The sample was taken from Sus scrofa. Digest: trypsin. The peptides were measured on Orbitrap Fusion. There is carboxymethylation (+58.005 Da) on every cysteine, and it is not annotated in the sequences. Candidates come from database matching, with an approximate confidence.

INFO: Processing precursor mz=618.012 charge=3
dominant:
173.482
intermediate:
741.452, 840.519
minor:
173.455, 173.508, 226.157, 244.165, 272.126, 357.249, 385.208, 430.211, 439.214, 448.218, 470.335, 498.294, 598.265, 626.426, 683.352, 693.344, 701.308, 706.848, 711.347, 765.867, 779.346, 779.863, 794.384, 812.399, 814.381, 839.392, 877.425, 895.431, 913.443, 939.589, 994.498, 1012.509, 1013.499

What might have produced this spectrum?
ESHPFLTTVVDGVLLPK, probability 99%

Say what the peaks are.
mz,ion
741.452,y7
840.519,y8
895.431,b8-H2O
244.165,y2
626.426,y6
994.498,b9-H2O
913.443,b8
794.384,b7-H2O
1012.509,b9
711.347,b6
448.218,b8-H2O 2+
385.208,internal DGVL
357.249,y3
812.399,b7
693.344,b6-H2O
272.126,internal VDG
226.157,y2-H2O
939.589,y9
470.335,y4
683.352,a6
598.265,b5

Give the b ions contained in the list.
b5, b6, b7, b8 and b9.